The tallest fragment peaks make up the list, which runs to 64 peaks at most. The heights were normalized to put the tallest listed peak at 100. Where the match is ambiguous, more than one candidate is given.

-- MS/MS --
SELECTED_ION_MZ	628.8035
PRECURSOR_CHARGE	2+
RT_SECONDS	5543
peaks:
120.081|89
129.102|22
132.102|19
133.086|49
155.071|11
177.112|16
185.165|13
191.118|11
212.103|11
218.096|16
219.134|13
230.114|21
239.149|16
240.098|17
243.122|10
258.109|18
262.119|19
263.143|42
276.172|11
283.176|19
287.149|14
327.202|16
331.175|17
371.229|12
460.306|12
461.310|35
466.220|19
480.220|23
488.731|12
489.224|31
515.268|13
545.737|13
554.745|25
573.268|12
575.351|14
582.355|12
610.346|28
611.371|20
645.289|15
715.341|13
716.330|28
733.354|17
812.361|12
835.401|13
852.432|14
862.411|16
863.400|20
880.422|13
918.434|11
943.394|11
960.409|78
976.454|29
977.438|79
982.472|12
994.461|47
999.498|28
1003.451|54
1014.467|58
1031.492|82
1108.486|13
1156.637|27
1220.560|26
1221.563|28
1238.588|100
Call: QEFKEAFNMI [99%]
Mass error: +1.4 ppm; Explained intensity: 40%; Bonds covered: 6 of 9; Residues the ladder does not order: Q1-E2, K4-A6
Fragment assignments: 120.08 imm(F) | 977.44 b8-17 | 994.46 b8 | 263.14 y2 | 489.22 b8-17^2 | 976.45 b8-18 | 716.33 b6-17 | 999.50 y8 | 554.75 b9-17^2 | 230.11 a2 | 863.40 b7-17 | 132.10 y1 | 258.11 b2 | 733.35 b6 | 240.10 b2-18 | 862.41 b7-18 | 645.29 b5-17 | 852.43 y7 | 715.34 b6-18 | 880.42 b7 | 515.27 b4-18 | 1108.49 b9-17 | 835.40 y7-17 | 488.73 b8-18^2 | 982.47 y8-17

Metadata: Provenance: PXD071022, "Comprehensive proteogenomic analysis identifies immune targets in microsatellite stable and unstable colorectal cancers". Species sampled: Homo sapiens. Experimental condition: material: primary tumor tissue (large intestine); clinical group: mucinous adenocarcinoma; extract: HLA class I peptides (W6/32 immunoprecipitation). Which protease was used? None; the peptides were measured undigested. Note that the instrument was Orbitrap Ascend.